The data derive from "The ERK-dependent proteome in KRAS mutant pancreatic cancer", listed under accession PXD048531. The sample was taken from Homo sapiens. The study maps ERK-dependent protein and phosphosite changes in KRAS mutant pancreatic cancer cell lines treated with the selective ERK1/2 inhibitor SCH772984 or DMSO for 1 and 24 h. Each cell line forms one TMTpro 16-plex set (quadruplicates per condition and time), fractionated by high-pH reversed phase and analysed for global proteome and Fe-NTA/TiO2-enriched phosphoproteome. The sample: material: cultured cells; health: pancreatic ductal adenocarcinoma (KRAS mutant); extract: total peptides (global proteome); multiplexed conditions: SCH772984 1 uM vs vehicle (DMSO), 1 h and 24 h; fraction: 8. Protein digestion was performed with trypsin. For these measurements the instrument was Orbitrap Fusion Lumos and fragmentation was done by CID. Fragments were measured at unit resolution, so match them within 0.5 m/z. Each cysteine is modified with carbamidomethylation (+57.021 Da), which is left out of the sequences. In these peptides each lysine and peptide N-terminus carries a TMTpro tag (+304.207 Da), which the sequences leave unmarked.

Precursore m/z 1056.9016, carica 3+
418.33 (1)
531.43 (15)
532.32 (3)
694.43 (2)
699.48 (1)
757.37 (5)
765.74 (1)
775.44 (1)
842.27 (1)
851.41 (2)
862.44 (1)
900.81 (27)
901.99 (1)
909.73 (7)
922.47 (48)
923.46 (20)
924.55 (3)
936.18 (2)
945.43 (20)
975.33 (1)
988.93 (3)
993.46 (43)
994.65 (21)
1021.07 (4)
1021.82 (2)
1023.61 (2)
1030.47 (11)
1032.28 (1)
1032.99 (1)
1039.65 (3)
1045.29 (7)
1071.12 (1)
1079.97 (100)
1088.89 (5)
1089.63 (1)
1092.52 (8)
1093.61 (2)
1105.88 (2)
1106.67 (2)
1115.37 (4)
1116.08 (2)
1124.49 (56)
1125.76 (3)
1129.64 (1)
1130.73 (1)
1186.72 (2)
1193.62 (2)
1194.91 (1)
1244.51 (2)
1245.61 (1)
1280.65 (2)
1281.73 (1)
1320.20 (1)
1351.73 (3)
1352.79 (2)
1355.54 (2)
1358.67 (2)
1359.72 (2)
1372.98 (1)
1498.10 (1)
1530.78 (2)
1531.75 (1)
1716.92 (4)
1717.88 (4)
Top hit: LIPFSPAVNTSVSTVASTVAPMYAGDLR
Match confidence: confident
PTMs: only the fixed ones
Chemical formula: C136[13C]7H231N33[15N]2O43S
Intensity explained: 80%
Precursor neutral mass: 3167.683 Da
Residues the ladder does not order: P3-V15, P21-A24, G25-R28
Peak annotations:
ion	m/z
b1	418.33
b2	531.43
b2 iso1	532.32
b15-H2O^2	900.81
b15^2	909.73
y8	922.47
y8 iso1	923.46
b16^2	945.43
y9	993.46
y9 iso1	994.65
b19-H2O^2	1079.97
b19^2	1088.89
y10	1092.52
y10 iso1	1093.61
b20-H2O^2	1115.37
b20^2	1124.49
y11	1193.62
y12	1280.65
y12 iso1	1281.73
y13	1351.73
y13 iso1	1352.79
b24^2	1355.54